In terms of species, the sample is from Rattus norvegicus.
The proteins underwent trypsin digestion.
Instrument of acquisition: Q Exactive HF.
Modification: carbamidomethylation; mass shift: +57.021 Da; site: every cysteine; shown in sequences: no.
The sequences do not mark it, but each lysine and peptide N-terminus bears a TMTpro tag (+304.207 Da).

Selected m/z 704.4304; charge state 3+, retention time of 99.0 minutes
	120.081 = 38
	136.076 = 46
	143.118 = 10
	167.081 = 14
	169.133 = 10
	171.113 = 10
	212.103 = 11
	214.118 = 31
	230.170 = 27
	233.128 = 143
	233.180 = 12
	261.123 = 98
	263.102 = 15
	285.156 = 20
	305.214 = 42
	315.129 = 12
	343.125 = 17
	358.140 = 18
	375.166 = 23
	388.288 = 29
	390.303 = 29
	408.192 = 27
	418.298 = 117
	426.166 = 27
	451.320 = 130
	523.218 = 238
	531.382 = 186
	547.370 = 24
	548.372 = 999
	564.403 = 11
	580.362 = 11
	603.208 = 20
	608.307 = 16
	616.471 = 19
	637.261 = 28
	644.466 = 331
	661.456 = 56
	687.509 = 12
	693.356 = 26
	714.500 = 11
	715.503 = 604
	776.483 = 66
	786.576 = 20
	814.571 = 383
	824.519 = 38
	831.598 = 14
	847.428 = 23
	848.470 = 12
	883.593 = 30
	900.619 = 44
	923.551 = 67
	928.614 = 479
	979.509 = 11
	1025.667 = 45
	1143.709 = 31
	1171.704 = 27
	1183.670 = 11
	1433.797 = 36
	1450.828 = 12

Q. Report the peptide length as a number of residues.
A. The peptide is 13 residues long.

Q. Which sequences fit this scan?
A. ILIAVNPYFDIPK (prob. 99%)

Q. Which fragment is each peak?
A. {"y_1": 451.320, "y_2": 548.372, "y_3": 661.456, "y_4": 776.483, "y_5": 923.551, "y_7": 1183.670, "b_1": 418.298, "b_2": 531.382, "b_3": 644.466, "b_4": 715.503, "b_5": 814.571, "b_6": 928.614, "b_7": 1025.667, "b_10": 1450.828, "b_8-NH3": 1171.704, "b_10-NH3": 1433.797, "a_1": 390.303, "a_3": 616.471, "a_4": 687.509, "a_5": 786.576, "a_6": 900.619, "AV-CO internal": 143.118, "AV internal": 171.113, "NP internal": 212.103, "VN internal": 214.118, "PY-CO internal": 233.128, "PY internal": 261.123, "FD internal": 263.102, "AVN internal": 285.156, "NPY internal": 375.166, "PYF internal": 408.192, "YFD internal": 426.166, "PYFD internal": 523.218, "imm(F)": 120.081, "imm(Y)": 136.076, "tag ion": 305.214}